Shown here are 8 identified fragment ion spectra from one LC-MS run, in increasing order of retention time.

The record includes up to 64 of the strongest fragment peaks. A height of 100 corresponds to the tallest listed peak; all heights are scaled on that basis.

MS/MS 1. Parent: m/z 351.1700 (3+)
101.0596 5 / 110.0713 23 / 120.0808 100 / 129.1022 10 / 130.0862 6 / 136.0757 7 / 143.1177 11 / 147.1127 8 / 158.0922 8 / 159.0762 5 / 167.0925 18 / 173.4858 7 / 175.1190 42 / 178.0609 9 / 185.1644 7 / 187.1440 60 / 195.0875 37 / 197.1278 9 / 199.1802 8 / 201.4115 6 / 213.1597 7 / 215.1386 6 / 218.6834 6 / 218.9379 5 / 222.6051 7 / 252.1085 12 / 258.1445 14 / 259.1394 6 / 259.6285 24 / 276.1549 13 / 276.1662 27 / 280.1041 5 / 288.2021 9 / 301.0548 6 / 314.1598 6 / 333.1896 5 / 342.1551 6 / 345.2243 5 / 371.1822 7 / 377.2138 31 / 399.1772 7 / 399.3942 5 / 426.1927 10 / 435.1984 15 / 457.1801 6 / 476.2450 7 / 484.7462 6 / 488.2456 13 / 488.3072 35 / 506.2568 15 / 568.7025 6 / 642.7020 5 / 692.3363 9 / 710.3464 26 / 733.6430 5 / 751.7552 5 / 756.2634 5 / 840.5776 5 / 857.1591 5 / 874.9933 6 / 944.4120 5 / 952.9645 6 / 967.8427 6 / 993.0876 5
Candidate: FGHGFETTR
Probability correct: 99%
Mass error: -0.1 ppm
Explained intensity: 42%
Bond coverage: 6 of 8
Protein's organism: Chlamydomonas reinhardtii
Assigned peaks:
101.0596 5 [?] / 110.0713 23 [Imm-H] / 120.0808 100 [Imm-F] / 129.1022 10 [?] / 130.0862 6 [?] / 136.0757 7 [?] / 143.1177 11 [?] / 147.1127 8 [?] / 158.0922 8 [y1-NH3] / 159.0762 5 [?] / 167.0925 18 [?] / 173.4858 7 [?] / 175.1190 42 [y1] / 178.0609 9 [?] / 185.1644 7 [?] / 187.1440 60 [?] / 195.0875 37 [?] / 197.1278 9 [?] / 199.1802 8 [?] / 201.4115 6 [?] / 213.1597 7 [?] / 215.1386 6 [?] / 218.6834 6 [?] / 218.9379 5 [?] / 222.6051 7 [?] / 252.1085 12 [int(GHG)] / 258.1445 14 [?] / 259.1394 6 [y2-NH3] / 259.6285 24 [?] / 276.1549 13 [?] / 276.1662 27 [y2] / 280.1041 5 [?] / 288.2021 9 [?] / 301.0548 6 [?] / 314.1598 6 [a3] / 333.1896 5 [?] / 342.1551 6 [b3] / 345.2243 5 [?] / 371.1822 7 [a4] / 377.2138 31 [y3] / 399.1772 7 [b4] / 399.3942 5 [?] / 426.1927 10 [?] / 435.1984 15 [?] / 457.1801 6 [?] / 476.2450 7 [?] / 484.7462 6 [?] / 488.2456 13 [y4-H2O] / 488.3072 35 [?] / 506.2568 15 [y4] / 568.7025 6 [?] / 642.7020 5 [?] / 692.3363 9 [y6-H2O] / 710.3464 26 [y6] / 733.6430 5 [?] / 751.7552 5 [?] / 756.2634 5 [?] / 840.5776 5 [?] / 857.1591 5 [?] / 874.9933 6 [?] / 944.4120 5 [?] / 952.9645 6 [?] / 967.8427 6 [?] / 993.0876 5 [?]

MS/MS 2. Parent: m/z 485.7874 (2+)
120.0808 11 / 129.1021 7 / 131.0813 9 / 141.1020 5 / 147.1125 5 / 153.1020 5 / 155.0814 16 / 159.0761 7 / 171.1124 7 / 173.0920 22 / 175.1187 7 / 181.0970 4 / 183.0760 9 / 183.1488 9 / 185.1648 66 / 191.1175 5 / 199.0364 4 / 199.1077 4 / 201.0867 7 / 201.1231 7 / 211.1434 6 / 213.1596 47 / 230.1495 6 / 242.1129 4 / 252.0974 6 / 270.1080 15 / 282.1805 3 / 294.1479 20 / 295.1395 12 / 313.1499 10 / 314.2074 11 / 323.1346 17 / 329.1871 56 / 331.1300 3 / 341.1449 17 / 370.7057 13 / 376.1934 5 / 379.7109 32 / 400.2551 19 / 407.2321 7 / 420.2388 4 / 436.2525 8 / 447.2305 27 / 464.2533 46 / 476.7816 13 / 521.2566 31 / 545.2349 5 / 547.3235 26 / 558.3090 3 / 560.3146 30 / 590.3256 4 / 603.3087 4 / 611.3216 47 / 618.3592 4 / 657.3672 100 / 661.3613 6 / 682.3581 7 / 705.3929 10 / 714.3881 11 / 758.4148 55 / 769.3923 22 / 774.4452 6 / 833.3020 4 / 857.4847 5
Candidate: LVTPLANSR
Probability correct: 99%
Mass error: -0.5 ppm
Explained intensity: 51%
Bond coverage: 7 of 8
Protein's organism: Chlamydomonas reinhardtii
Assigned peaks:
120.0808 11 [?] / 129.1021 7 [?] / 131.0813 9 [?] / 141.1020 5 [?] / 147.1125 5 [?] / 153.1020 5 [?] / 155.0814 16 [?] / 159.0761 7 [?] / 171.1124 7 [int(TP-CO)] / 173.0920 22 [?] / 175.1187 7 [y1] / 181.0970 4 [int(TP-H2O)] / 183.0760 9 [?] / 183.1488 9 [int(PL-CO)] / 185.1648 66 [a2] / 191.1175 5 [?] / 199.0364 4 [?] / 199.1077 4 [int(TP)] / 201.0867 7 [?] / 201.1231 7 [int(VT)] / 211.1434 6 [int(PL)] / 213.1596 47 [b2] / 230.1495 6 [?] / 242.1129 4 [?] / 252.0974 6 [?] / 270.1080 15 [?] / 282.1805 3 [int(PLA)] / 294.1479 20 [?] / 295.1395 12 [?] / 313.1499 10 [?] / 314.2074 11 [b3] / 323.1346 17 [?] / 329.1871 56 [y6++] / 331.1300 3 [?] / 341.1449 17 [?] / 370.7057 13 [y7-H2O++] / 376.1934 5 [y3] / 379.7109 32 [y7++] / 400.2551 19 [?] / 407.2321 7 [?] / 420.2388 4 [y8-H2O++] / 436.2525 8 [?] / 447.2305 27 [y4] / 464.2533 46 [?] / 476.7816 13 [prec-H2O++] / 521.2566 31 [?] / 545.2349 5 [?] / 547.3235 26 [?] / 558.3090 3 [?] / 560.3146 30 [y5] / 590.3256 4 [?] / 603.3087 4 [?] / 611.3216 47 [?] / 618.3592 4 [?] / 657.3672 100 [y6] / 661.3613 6 [?] / 682.3581 7 [?] / 705.3929 10 [?] / 714.3881 11 [?] / 758.4148 55 [y7] / 769.3923 22 [?] / 774.4452 6 [?] / 833.3020 4 [?] / 857.4847 5 [y8]

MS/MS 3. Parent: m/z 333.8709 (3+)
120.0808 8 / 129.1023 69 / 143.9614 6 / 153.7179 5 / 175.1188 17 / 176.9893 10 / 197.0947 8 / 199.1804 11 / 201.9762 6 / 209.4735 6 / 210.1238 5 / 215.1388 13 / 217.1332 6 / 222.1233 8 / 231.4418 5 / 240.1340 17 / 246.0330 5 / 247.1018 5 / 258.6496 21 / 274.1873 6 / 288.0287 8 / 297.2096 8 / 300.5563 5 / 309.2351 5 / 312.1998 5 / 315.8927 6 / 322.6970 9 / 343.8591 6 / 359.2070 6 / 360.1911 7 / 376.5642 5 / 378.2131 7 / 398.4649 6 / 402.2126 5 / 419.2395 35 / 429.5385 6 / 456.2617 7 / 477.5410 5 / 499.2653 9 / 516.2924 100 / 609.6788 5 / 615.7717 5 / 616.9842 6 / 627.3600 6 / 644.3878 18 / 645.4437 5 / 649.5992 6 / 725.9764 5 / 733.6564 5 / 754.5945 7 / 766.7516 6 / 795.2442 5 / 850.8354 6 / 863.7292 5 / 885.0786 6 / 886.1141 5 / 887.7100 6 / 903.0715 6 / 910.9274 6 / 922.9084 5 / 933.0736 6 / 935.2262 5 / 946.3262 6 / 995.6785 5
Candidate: LLEKPPFR
Probability correct: 99%
Mass error: -0.4 ppm
Explained intensity: 39%
Bond coverage: 4 of 7
Protein's organism: Chlamydomonas reinhardtii
Assigned peaks:
120.0808 8 [Imm-F] / 129.1023 69 [?] / 143.9614 6 [?] / 153.7179 5 [?] / 175.1188 17 [y1] / 176.9893 10 [?] / 197.0947 8 [?] / 199.1804 11 [a2] / 201.9762 6 [?] / 209.4735 6 [?] / 210.1238 5 [y3++] / 215.1388 13 [?] / 217.1332 6 [?] / 222.1233 8 [?] / 231.4418 5 [?] / 240.1340 17 [?] / 246.0330 5 [?] / 247.1018 5 [?] / 258.6496 21 [y4++] / 274.1873 6 [?] / 288.0287 8 [?] / 297.2096 8 [?] / 300.5563 5 [?] / 309.2351 5 [?] / 312.1998 5 [?] / 315.8927 6 [?] / 322.6970 9 [y5++] / 343.8591 6 [?] / 359.2070 6 [?] / 360.1911 7 [?] / 376.5642 5 [?] / 378.2131 7 [y6-H2O++] / 398.4649 6 [?] / 402.2126 5 [y3-NH3] / 419.2395 35 [y3] / 429.5385 6 [?] / 456.2617 7 [?] / 477.5410 5 [?] / 499.2653 9 [y4-NH3] / 516.2924 100 [y4] / 609.6788 5 [?] / 615.7717 5 [?] / 616.9842 6 [?] / 627.3600 6 [y5-NH3] / 644.3878 18 [y5] / 645.4437 5 [?] / 649.5992 6 [?] / 725.9764 5 [?] / 733.6564 5 [?] / 754.5945 7 [?] / 766.7516 6 [?] / 795.2442 5 [?] / 850.8354 6 [?] / 863.7292 5 [?] / 885.0786 6 [?] / 886.1141 5 [?] / 887.7100 6 [?] / 903.0715 6 [?] / 910.9274 6 [?] / 922.9084 5 [?] / 933.0736 6 [?] / 935.2262 5 [?] / 946.3262 6 [?] / 995.6785 5 [?]

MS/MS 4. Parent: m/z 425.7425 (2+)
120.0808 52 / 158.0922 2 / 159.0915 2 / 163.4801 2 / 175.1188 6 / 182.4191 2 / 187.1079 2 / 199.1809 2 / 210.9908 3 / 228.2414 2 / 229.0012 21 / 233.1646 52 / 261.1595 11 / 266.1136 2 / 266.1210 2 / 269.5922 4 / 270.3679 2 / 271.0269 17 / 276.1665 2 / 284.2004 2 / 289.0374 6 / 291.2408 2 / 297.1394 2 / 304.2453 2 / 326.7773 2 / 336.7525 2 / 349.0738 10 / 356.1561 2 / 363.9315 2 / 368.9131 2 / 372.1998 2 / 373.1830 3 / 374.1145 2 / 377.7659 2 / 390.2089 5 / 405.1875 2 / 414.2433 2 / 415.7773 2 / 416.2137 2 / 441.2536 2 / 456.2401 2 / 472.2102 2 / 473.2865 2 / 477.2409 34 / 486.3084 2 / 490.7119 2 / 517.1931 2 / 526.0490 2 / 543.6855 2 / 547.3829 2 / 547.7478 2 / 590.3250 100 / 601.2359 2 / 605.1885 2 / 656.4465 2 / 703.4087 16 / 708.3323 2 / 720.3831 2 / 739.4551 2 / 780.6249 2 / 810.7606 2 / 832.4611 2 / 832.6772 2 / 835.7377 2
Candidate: FLLSNTR
Probability correct: 99%
Mass error: -0.5 ppm
Explained intensity: 67%
Bond coverage: 6 of 6
Protein's organism: Chlamydomonas reinhardtii
Assigned peaks:
120.0808 52 [Imm-F] / 158.0922 2 [y1-NH3] / 159.0915 2 [?] / 163.4801 2 [?] / 175.1188 6 [y1] / 182.4191 2 [?] / 187.1079 2 [?] / 199.1809 2 [?] / 210.9908 3 [?] / 228.2414 2 [?] / 229.0012 21 [?] / 233.1646 52 [a2] / 261.1595 11 [b2] / 266.1136 2 [?] / 266.1210 2 [?] / 269.5922 4 [?] / 270.3679 2 [?] / 271.0269 17 [?] / 276.1665 2 [y2] / 284.2004 2 [?] / 289.0374 6 [?] / 291.2408 2 [?] / 297.1394 2 [?] / 304.2453 2 [?] / 326.7773 2 [?] / 336.7525 2 [?] / 349.0738 10 [?] / 356.1561 2 [?] / 363.9315 2 [?] / 368.9131 2 [?] / 372.1998 2 [y3-H2O] / 373.1830 3 [y3-NH3] / 374.1145 2 [?] / 377.7659 2 [?] / 390.2089 5 [y3] / 405.1875 2 [?] / 414.2433 2 [?] / 415.7773 2 [?] / 416.2137 2 [int(LSNT)] / 441.2536 2 [?] / 456.2401 2 [?] / 472.2102 2 [?] / 473.2865 2 [?] / 477.2409 34 [y4] / 486.3084 2 [?] / 490.7119 2 [?] / 517.1931 2 [?] / 526.0490 2 [?] / 543.6855 2 [?] / 547.3829 2 [?] / 547.7478 2 [?] / 590.3250 100 [y5] / 601.2359 2 [?] / 605.1885 2 [?] / 656.4465 2 [?] / 703.4087 16 [y6] / 708.3323 2 [?] / 720.3831 2 [?] / 739.4551 2 [?] / 780.6249 2 [?] / 810.7606 2 [?] / 832.4611 2 [?] / 832.6772 2 [?] / 835.7377 2 [?]

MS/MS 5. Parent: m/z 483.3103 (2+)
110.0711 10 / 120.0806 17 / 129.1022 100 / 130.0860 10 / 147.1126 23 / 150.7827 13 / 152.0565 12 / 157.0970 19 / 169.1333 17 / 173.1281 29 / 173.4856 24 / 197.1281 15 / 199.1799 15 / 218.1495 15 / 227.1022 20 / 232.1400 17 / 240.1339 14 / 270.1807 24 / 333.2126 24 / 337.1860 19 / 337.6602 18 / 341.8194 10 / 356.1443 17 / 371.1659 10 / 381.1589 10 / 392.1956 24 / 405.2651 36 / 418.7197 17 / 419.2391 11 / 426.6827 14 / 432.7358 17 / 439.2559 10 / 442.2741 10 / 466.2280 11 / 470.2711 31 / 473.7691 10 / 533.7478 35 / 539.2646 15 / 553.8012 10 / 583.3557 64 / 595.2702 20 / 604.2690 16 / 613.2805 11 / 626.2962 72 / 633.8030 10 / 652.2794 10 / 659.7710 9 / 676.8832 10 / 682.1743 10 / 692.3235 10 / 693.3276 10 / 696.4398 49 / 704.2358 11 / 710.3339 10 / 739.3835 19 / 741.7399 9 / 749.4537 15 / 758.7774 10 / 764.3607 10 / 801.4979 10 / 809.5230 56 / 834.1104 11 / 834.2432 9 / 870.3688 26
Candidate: GVLILHSVK
Probability correct: 99%
Mass error: -0.9 ppm
Explained intensity: 37%
Bond coverage: 6 of 8
Protein's organism: Chlamydomonas reinhardtii
Assigned peaks:
110.0711 10 [Imm-H] / 120.0806 17 [?] / 129.1022 100 [a2] / 130.0860 10 [y1-NH3] / 147.1126 23 [y1] / 150.7827 13 [?] / 152.0565 12 [?] / 157.0970 19 [b2] / 169.1333 17 [?] / 173.1281 29 [?] / 173.4856 24 [?] / 197.1281 15 [?] / 199.1799 15 [?] / 218.1495 15 [?] / 227.1022 20 [?] / 232.1400 17 [?] / 240.1339 14 [?] / 270.1807 24 [b3] / 333.2126 24 [y3] / 337.1860 19 [?] / 337.6602 18 [?] / 341.8194 10 [?] / 356.1443 17 [?] / 371.1659 10 [?] / 381.1589 10 [?] / 392.1956 24 [?] / 405.2651 36 [y7++] / 418.7197 17 [?] / 419.2391 11 [?] / 426.6827 14 [?] / 432.7358 17 [?] / 439.2559 10 [?] / 442.2741 10 [?] / 466.2280 11 [?] / 470.2711 31 [y4] / 473.7691 10 [?] / 533.7478 35 [?] / 539.2646 15 [?] / 553.8012 10 [?] / 583.3557 64 [y5] / 595.2702 20 [?] / 604.2690 16 [?] / 613.2805 11 [?] / 626.2962 72 [?] / 633.8030 10 [?] / 652.2794 10 [?] / 659.7710 9 [?] / 676.8832 10 [?] / 682.1743 10 [?] / 692.3235 10 [?] / 693.3276 10 [?] / 696.4398 49 [y6] / 704.2358 11 [?] / 710.3339 10 [?] / 739.3835 19 [?] / 741.7399 9 [?] / 749.4537 15 [?] / 758.7774 10 [?] / 764.3607 10 [?] / 801.4979 10 [b8-H2O] / 809.5230 56 [y7] / 834.1104 11 [?] / 834.2432 9 [?] / 870.3688 26 [?]

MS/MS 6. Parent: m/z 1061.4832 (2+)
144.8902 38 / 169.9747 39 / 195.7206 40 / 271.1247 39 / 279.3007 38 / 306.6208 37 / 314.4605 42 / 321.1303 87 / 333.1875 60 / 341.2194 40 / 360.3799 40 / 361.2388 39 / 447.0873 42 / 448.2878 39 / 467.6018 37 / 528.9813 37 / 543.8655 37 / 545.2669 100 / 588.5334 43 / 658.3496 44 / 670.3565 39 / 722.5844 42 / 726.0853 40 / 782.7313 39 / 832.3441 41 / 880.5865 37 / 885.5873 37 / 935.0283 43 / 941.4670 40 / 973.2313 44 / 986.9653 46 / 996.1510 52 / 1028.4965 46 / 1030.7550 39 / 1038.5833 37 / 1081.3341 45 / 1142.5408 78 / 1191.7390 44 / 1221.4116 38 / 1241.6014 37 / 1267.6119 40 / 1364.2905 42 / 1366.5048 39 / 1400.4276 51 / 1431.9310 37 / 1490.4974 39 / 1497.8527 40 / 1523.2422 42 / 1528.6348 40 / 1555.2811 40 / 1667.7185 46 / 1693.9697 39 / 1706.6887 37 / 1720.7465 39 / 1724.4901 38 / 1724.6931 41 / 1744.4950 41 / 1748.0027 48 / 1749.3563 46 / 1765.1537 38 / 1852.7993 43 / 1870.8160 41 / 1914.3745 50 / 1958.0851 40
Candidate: TTDGEEFTVNSPADLPDASR
Probability correct: 90%
Mass error: +1.0 ppm
Explained intensity: 15%
Bond coverage: 7 of 19
Protein's organism: Chlamydomonas reinhardtii
Assigned peaks:
144.8902 38 [?] / 169.9747 39 [?] / 195.7206 40 [?] / 271.1247 39 [?] / 279.3007 38 [?] / 306.6208 37 [?] / 314.4605 42 [?] / 321.1303 87 [?] / 333.1875 60 [y3] / 341.2194 40 [?] / 360.3799 40 [?] / 361.2388 39 [?] / 447.0873 42 [?] / 448.2878 39 [?] / 467.6018 37 [?] / 528.9813 37 [?] / 543.8655 37 [?] / 545.2669 100 [y5] / 588.5334 43 [?] / 658.3496 44 [y6] / 670.3565 39 [?] / 722.5844 42 [?] / 726.0853 40 [?] / 782.7313 39 [?] / 832.3441 41 [?] / 880.5865 37 [?] / 885.5873 37 [?] / 935.0283 43 [?] / 941.4670 40 [y9] / 973.2313 44 [?] / 986.9653 46 [?] / 996.1510 52 [?] / 1028.4965 46 [y10] / 1030.7550 39 [?] / 1038.5833 37 [?] / 1081.3341 45 [?] / 1142.5408 78 [y11] / 1191.7390 44 [?] / 1221.4116 38 [?] / 1241.6014 37 [y12] / 1267.6119 40 [?] / 1364.2905 42 [?] / 1366.5048 39 [?] / 1400.4276 51 [?] / 1431.9310 37 [?] / 1490.4974 39 [?] / 1497.8527 40 [?] / 1523.2422 42 [?] / 1528.6348 40 [?] / 1555.2811 40 [?] / 1667.7185 46 [?] / 1693.9697 39 [?] / 1706.6887 37 [?] / 1720.7465 39 [?] / 1724.4901 38 [?] / 1724.6931 41 [?] / 1744.4950 41 [?] / 1748.0027 48 [?] / 1749.3563 46 [?] / 1765.1537 38 [?] / 1852.7993 43 [?] / 1870.8160 41 [?] / 1914.3745 50 [?] / 1958.0851 40 [?]

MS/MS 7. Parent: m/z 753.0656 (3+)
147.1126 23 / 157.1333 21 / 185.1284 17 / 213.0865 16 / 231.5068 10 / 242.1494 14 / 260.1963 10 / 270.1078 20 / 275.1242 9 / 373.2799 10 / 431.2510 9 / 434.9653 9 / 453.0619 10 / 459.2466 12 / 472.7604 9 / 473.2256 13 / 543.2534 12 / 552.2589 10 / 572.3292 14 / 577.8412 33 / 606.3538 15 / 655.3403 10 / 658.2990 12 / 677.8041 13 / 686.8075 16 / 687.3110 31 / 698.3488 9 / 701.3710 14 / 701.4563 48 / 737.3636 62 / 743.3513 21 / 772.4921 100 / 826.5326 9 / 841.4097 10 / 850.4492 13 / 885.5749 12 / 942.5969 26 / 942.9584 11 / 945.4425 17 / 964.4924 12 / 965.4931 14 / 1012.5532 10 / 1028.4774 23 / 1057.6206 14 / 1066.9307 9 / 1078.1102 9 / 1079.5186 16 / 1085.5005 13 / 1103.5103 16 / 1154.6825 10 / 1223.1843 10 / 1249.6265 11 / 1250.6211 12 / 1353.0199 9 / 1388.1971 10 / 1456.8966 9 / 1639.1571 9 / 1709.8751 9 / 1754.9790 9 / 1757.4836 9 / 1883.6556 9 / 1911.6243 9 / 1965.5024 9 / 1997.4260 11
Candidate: ALHHLEEDTGPDGLASLQLIK
Probability correct: 99%
Mass error: -0.0 ppm
Explained intensity: 62%
Bond coverage: 15 of 20
Assigned peaks:
147.1126 23 [y1] / 157.1333 21 [a2] / 185.1284 17 [b2] / 213.0865 16 [int(PD)] / 231.5068 10 [?] / 242.1494 14 [int(LQ)] / 260.1963 10 [y2] / 270.1078 20 [int(GPD)] / 275.1242 9 [int(HH)] / 373.2799 10 [y3] / 431.2510 9 [a4] / 434.9653 9 [?] / 453.0619 10 [?] / 459.2466 12 [b4] / 472.7604 9 [?] / 473.2256 13 [b8++] / 543.2534 12 [b10-H2O++] / 552.2589 10 [b10++] / 572.3292 14 [b5] / 577.8412 33 [y11++] / 606.3538 15 [y12++] / 655.3403 10 [?] / 658.2990 12 [b12++] / 677.8041 13 [b13-H2O++] / 686.8075 16 [b13++] / 687.3110 31 [?] / 698.3488 9 [?] / 701.3710 14 [b6] / 701.4563 48 [y6] / 737.3636 62 [?] / 743.3513 21 [b14++] / 772.4921 100 [y7] / 826.5326 9 [?] / 841.4097 10 [?] / 850.4492 13 [?] / 885.5749 12 [y8] / 942.5969 26 [y9] / 942.9584 11 [b18++] / 945.4425 17 [b8] / 964.4924 12 [?] / 965.4931 14 [?] / 1012.5532 10 [?] / 1028.4774 23 [b9-H2O] / 1057.6206 14 [y10] / 1066.9307 9 [?] / 1078.1102 9 [?] / 1079.5186 16 [?] / 1085.5005 13 [b10-H2O] / 1103.5103 16 [b10] / 1154.6825 10 [y11] / 1223.1843 10 [?] / 1249.6265 11 [?] / 1250.6211 12 [?] / 1353.0199 9 [?] / 1388.1971 10 [?] / 1456.8966 9 [?] / 1639.1571 9 [?] / 1709.8751 9 [?] / 1754.9790 9 [?] / 1757.4836 9 [?] / 1883.6556 9 [?] / 1911.6243 9 [?] / 1965.5024 9 [?] / 1997.4260 11 [?]

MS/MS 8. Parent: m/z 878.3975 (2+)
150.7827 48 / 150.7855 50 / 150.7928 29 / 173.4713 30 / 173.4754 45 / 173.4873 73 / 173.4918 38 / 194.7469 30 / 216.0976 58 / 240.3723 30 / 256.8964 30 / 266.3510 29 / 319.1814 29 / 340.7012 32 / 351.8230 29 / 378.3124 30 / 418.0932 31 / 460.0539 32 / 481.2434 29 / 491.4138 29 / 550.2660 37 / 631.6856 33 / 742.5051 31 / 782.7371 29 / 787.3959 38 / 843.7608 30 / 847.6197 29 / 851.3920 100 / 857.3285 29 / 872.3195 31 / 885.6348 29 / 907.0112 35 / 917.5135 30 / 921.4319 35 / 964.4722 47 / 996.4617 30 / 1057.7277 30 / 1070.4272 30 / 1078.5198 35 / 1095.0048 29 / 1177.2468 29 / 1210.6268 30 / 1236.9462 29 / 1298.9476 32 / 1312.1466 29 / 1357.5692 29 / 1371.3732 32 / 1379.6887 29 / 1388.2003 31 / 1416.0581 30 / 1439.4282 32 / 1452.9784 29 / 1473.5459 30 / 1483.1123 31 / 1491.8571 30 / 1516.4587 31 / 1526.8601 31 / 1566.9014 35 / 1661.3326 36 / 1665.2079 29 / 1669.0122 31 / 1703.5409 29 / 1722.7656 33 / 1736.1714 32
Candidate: TNFEDANLSDVLM[+15.9949]DR
Probability correct: 90%
Mass error: +1.3 ppm
Explained intensity: 14%
Bond coverage: 5 of 14
Protein's organism: Chlamydomonas reinhardtii
Assigned peaks:
150.7827 48 [?] / 150.7855 50 [?] / 150.7928 29 [?] / 173.4713 30 [?] / 173.4754 45 [?] / 173.4873 73 [?] / 173.4918 38 [?] / 194.7469 30 [?] / 216.0976 58 [b2] / 240.3723 30 [?] / 256.8964 30 [?] / 266.3510 29 [?] / 319.1814 29 [?] / 340.7012 32 [?] / 351.8230 29 [?] / 378.3124 30 [?] / 418.0932 31 [?] / 460.0539 32 [?] / 481.2434 29 [?] / 491.4138 29 [?] / 550.2660 37 [y4] / 631.6856 33 [?] / 742.5051 31 [?] / 782.7371 29 [?] / 787.3959 38 [y7-CH4SO] / 843.7608 30 [?] / 847.6197 29 [?] / 851.3920 100 [y7] / 857.3285 29 [?] / 872.3195 31 [?] / 885.6348 29 [?] / 907.0112 35 [?] / 917.5135 30 [?] / 921.4319 35 [?] / 964.4722 47 [y8] / 996.4617 30 [?] / 1057.7277 30 [?] / 1070.4272 30 [?] / 1078.5198 35 [y9] / 1095.0048 29 [?] / 1177.2468 29 [?] / 1210.6268 30 [?] / 1236.9462 29 [?] / 1298.9476 32 [?] / 1312.1466 29 [?] / 1357.5692 29 [?] / 1371.3732 32 [?] / 1379.6887 29 [?] / 1388.2003 31 [?] / 1416.0581 30 [?] / 1439.4282 32 [?] / 1452.9784 29 [?] / 1473.5459 30 [?] / 1483.1123 31 [?] / 1491.8571 30 [?] / 1516.4587 31 [?] / 1526.8601 31 [?] / 1566.9014 35 [?] / 1661.3326 36 [?] / 1665.2079 29 [?] / 1669.0122 31 [?] / 1703.5409 29 [?] / 1722.7656 33 [?] / 1736.1714 32 [?]

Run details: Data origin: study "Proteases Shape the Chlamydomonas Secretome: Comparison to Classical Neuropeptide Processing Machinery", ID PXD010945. The biological material was derived from Chlamydomonas reinhardtii. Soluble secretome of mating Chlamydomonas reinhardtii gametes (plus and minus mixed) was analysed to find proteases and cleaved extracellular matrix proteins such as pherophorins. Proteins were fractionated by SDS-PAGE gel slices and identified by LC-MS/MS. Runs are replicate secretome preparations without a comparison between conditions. Recorded for this sample: material: soluble secretome of mating gametes; extract: SDS-PAGE gel slice, tryptic digest. Protein digestion was performed with trypsin. Instrument = Orbitrap Fusion.